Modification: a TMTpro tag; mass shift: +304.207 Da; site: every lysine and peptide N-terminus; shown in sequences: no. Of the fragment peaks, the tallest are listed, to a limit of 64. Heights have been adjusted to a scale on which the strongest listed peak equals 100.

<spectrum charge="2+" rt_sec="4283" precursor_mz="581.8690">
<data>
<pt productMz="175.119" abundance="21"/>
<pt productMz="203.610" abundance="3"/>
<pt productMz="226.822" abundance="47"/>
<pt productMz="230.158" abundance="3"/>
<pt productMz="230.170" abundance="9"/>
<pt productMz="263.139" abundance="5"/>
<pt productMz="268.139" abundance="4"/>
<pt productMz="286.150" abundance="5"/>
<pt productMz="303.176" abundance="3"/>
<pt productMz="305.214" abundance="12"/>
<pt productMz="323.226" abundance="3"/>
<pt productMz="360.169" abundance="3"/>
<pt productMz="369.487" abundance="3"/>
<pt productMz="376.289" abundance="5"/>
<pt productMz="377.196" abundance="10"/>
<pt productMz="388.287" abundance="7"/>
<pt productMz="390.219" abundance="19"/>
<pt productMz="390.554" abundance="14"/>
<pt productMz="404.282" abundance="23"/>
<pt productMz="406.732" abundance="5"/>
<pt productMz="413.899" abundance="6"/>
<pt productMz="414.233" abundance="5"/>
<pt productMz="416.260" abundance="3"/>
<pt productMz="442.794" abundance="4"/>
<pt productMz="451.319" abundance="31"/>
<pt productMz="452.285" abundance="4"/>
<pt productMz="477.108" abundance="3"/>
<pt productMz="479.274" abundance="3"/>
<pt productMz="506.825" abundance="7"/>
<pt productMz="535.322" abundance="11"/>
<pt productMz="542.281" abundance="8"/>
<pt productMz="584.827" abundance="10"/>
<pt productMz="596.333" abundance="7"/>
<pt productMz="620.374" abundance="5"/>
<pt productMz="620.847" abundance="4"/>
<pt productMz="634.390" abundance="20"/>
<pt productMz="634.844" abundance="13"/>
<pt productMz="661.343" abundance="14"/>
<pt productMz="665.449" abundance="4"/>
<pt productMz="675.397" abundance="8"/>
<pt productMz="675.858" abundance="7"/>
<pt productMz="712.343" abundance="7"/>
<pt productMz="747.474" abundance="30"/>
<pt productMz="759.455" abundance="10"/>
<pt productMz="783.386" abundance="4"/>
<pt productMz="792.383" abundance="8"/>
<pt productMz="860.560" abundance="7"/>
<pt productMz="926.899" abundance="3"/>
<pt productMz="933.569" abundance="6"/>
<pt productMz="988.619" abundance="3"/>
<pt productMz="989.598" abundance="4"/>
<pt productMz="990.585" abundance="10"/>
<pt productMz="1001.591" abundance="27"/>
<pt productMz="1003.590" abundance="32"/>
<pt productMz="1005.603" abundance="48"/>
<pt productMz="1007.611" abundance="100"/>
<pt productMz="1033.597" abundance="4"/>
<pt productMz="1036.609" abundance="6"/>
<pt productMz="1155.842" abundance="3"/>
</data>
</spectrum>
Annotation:
mz,ion
747.474,b4
404.282,b1
175.119,y1
634.390,b3
305.214,tag ion
535.322,b2
759.455,y6
860.560,b5
376.289,a1
286.150,y2-NH3
988.619,b6
416.260,y3
303.176,y2
Suggested sequence: VMVLIQR (0.99)
Modified residues: only the fixed ones
Elemental formula: C46[13C]7H96N12[15N]2O12S
Theoretical neutral mass: 1161.7228 Da
Cleavages seen: 6 of 6
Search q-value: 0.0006
Order taken from the database: none

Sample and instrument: Protease: trypsin. What were the spectra measured on? Orbitrap Fusion Lumos.